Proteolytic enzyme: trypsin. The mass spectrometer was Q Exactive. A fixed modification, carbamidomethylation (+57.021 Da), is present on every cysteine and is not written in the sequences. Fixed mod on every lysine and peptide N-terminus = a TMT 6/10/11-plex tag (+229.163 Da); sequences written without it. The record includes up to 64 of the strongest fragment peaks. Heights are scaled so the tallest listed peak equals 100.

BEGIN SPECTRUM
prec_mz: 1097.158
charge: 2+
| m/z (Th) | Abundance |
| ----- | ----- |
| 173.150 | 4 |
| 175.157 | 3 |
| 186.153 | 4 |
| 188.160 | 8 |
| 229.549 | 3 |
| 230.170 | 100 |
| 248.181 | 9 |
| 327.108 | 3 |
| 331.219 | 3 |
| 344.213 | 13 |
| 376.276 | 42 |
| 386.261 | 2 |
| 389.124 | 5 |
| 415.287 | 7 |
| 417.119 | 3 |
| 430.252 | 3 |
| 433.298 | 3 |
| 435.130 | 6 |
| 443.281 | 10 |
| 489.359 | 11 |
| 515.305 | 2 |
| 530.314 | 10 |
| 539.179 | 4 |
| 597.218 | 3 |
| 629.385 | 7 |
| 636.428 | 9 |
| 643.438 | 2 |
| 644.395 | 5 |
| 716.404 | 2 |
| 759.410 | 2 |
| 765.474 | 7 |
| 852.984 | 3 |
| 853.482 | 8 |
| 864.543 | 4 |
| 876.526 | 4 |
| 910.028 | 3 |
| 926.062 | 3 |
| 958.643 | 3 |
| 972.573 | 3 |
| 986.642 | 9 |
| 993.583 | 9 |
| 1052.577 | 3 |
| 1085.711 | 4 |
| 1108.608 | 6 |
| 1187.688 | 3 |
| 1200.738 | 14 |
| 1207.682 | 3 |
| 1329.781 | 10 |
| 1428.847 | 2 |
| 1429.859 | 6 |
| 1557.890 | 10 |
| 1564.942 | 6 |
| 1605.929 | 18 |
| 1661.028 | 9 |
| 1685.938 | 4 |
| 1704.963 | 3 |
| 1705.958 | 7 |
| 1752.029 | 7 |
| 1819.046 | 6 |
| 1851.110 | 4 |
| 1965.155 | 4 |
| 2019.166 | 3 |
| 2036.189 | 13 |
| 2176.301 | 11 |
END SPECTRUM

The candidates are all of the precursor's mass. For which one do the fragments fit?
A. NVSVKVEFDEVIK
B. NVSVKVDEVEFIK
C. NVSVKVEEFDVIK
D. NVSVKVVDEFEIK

The answer is B, NVSVKVDEVEFIK. b and y ions matched: 13 for A, 21 for B, 13 for C and 15 for D.

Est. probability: 99%
Assigned peaks:
376.276	y(1)
489.359	y(2)
636.428	y(3)
765.474	y(4)
864.543	y(5)
993.583	y(6)
1108.608	y(7)
1207.682	y(8)
1564.942	y(9)
344.213	b(1)
443.281	b(2)
530.314	b(3)
629.385	b(4)
986.642	b(5)
1085.711	b(6)
1200.738	b(7)
1329.781	b(8)
1428.847	b(9)
1557.890	b(10)
1704.963	b(11)
852.984	b(11)^2
415.287	a(2)
958.643	a(5)
643.438	int. VSVK
230.170	intact tag